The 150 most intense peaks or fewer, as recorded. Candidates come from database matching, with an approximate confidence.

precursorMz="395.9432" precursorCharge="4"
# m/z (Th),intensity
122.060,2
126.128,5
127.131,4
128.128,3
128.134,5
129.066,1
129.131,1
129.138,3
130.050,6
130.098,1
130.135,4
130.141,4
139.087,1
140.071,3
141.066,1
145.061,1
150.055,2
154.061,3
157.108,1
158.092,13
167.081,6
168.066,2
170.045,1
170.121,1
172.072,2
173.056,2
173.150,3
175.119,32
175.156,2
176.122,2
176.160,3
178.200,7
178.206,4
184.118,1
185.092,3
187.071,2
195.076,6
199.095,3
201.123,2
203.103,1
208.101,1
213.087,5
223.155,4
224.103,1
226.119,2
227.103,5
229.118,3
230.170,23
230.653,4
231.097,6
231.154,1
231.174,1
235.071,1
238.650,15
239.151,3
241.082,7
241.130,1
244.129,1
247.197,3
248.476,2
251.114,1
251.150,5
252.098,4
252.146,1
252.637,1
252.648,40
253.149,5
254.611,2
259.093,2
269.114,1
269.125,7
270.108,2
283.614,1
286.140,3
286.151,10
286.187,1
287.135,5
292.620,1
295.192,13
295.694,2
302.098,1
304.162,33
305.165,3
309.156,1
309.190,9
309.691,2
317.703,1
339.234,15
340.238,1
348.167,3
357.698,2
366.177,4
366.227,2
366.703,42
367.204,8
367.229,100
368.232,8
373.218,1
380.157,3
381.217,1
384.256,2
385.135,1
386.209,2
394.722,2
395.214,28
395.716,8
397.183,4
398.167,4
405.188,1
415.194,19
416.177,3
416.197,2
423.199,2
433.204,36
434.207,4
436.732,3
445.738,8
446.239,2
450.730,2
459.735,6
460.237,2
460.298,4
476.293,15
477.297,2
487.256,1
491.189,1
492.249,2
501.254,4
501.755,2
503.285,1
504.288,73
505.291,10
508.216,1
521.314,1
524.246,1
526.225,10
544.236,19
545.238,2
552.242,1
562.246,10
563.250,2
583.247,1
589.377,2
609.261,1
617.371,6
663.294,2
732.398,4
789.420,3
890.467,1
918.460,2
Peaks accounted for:
y1: 175.119
y2: 304.162
y3: 433.204
y4: 562.246
y5: 663.294
b1: 367.229
b1²⁺: 184.118
b2: 504.288
b2²⁺: 252.648
b3: 617.371
b3²⁺: 309.190
b4: 732.398
b4²⁺: 366.703
b5: 789.420
b6: 918.460
b6²⁺: 459.735
y1-H2O: 157.108
y1-NH3: 158.092
y2-H2O: 286.151
y2-NH3: 287.135
y3-H2O: 415.194
y3-NH3: 416.177
y3-H2O²⁺: 208.101
y4-H2O: 544.236
b4-H2O²⁺: 357.698
b5-H2O²⁺: 386.209
b6-H2O²⁺: 450.730
b7-H2O²⁺: 501.254
a1: 339.234
a2: 476.293
a3: 589.377
a6: 890.467
int(DG-CO): 145.061
int(DG): 173.056
int(GE): 187.071
int(LD-CO): 201.123
int(ET-CO): 203.103
int(ET-H2O): 213.087
int(HL-CO): 223.155
int(LD): 229.118
int(ET): 231.097
int(EE-H2O): 241.082
int(HL): 251.150
int(EE): 259.093
int(LDG): 286.140
int(DGE): 302.098
int(HLD): 366.177
int(HLDG): 423.199
tag ion: 230.170
reporter ion: 126.128
reporter ion: 127.131
reporter ion: 128.128
reporter ion: 128.134
reporter ion: 129.131
reporter ion: 129.138
reporter ion: 130.135
reporter ion: 130.141
y1+i: 176.122
b2²⁺+i: 253.149
y2+i: 305.165
b3²⁺+i: 309.691
a1+i: 340.238
b4²⁺+i: 367.204
b1+i: 368.232
y3-H2O+i: 416.197
y3+i: 434.207
b6²⁺+i: 460.237
a2+i: 477.297
b7-H2O²⁺+i: 501.755
b2+i: 505.291
y4-H2O+i: 545.238
y4+i: 563.250
Best hit: [+229.1629]-HHLDGETEEER (prob. 0.99)
Modifications: a TMT 6/10/11-plex tag on the N-terminus
Chemical formula: C62[13C]4H102N19[15N]O25
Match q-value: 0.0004
Protein: Glutathione S-transferase Mu 1 (Gstm1, P10649)
Location: 84-94
Taxon: Mus musculus
Measured neutral mass: 1579.744 Da
Residues whose order the peaks leave open: none

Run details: Derived from Mus musculus. The digestion used trypsin. The mass spectrometer used was Orbitrap Fusion Lumos, with HCD as the fragmentation method.